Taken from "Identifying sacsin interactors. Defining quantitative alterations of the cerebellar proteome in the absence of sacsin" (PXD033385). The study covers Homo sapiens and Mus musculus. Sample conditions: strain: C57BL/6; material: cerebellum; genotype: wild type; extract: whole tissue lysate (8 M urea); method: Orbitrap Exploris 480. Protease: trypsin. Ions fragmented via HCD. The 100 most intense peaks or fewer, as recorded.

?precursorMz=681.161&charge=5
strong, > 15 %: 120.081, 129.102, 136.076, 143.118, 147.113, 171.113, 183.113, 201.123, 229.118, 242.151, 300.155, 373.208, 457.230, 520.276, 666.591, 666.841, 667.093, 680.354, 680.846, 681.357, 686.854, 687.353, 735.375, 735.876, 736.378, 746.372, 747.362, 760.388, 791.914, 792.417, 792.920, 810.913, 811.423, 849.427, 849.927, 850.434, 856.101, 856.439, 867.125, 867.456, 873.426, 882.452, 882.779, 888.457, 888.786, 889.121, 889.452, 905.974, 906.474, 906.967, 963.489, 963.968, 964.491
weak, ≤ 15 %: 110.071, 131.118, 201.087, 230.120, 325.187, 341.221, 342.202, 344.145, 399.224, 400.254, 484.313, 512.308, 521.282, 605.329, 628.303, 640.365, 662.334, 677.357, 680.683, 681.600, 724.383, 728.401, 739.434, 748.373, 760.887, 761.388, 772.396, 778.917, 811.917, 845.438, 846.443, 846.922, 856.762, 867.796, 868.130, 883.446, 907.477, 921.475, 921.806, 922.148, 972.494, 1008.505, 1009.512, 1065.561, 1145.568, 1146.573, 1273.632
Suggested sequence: VAEVLQVPPMRVYEVATFYTM(+15.99)YNRKPVGK - 99%
PTMs: oxidation on M21
Monoisotopic mass: 3400.7676 Da
Share of listed intensity explained: 32%
Precursor neutral mass: 3400.769 Da
Order not shown by the fragments: V1-A2, P9-A16, T20-K25, P26-G28
Assigned peaks: y1 at 147.11; y4 at 400.25; y10 2+ at 605.33; y11 2+ at 686.85; y12 2+ at 760.39; y13 2+ at 810.91; y21 3+ at 856.10; y22 3+ at 888.46; y23 3+ at 921.48; b2 at 171.11; b3 at 300.16; b4 at 399.22; b5 at 512.31; b6 at 640.37; b7 at 739.43; y1-H2O at 129.10; y13-CH4SO 2+ at 778.92; a2 at 143.12; a5 at 484.31; internal-QVP at 325.19; internal-VLQ at 341.22; imm F at 120.08; imm Y at 136.08; y11 2+ 13C at 687.35; y12 2+ 13C at 760.89; y12 2+ 13C2 at 761.39; y21 3+ 13C at 856.44; y22 3+ 13C at 888.79; y22 3+ 13C2 at 889.12; y22 3+ 13C3 at 889.45; y23 3+ 13C at 921.81; y23 3+ 13C2 at 922.15
Likely interfering peptide: LDLDIPVQHYVPEFPEK, charge 3, m/z 680.35; its peaks: b2 at 229.12; b3 at 342.20; y3 at 373.21; b4 at 457.23; y4 at 520.28; y6 at 746.37; y7 at 845.44; y8 at 1008.51; y9 at 1145.57